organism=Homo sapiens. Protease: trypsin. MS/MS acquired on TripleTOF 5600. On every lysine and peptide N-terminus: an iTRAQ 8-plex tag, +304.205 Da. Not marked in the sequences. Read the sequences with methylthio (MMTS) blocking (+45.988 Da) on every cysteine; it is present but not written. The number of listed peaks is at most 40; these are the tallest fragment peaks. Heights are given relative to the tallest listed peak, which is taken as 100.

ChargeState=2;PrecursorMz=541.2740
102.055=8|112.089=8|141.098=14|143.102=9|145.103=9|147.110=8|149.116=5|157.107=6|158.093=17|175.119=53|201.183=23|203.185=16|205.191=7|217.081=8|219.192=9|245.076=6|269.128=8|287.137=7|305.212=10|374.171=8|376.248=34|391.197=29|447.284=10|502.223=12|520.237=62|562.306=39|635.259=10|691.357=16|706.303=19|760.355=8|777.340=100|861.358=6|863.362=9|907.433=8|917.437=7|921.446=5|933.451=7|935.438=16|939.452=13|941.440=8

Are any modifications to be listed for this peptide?
No, nothing to report.

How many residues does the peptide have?
7 residues in total.

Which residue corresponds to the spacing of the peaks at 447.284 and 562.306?
The gap equals 115.022 and corresponds to aspartate (D), which has a residue mass of 115.027.

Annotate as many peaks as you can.
175.119 → y1 +R
391.197 → y3 +SE
520.237 → y4 +E
635.259 → y5 +D
706.303 → y6 +A
376.248 → b1 +A
447.284 → b2 +A
562.306 → b3 +D
691.357 → b4 +E
907.433 → b6 +SE
157.107 → y1-H2O
158.093 → y1-NH3
287.137 → y2-NH3
374.171 → y3-NH3
502.223 → y4-H2O
217.081 → int ES
245.076 → int DE
102.055 → imm E
112.089 → imm R-NH3
305.212 → tag ion

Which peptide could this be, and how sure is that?
AADESER (0.98)

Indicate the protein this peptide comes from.
Tropomyosin beta chain (TPM2, P07951), residues 119 to 125; number of other genes with the same peptide: 3.

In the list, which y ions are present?
y1, y3, y4, y5 and y6.

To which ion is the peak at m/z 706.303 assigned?
m/z 706.303 is assigned as y6, that is, the last 6 residues (ADESER), charge 1+.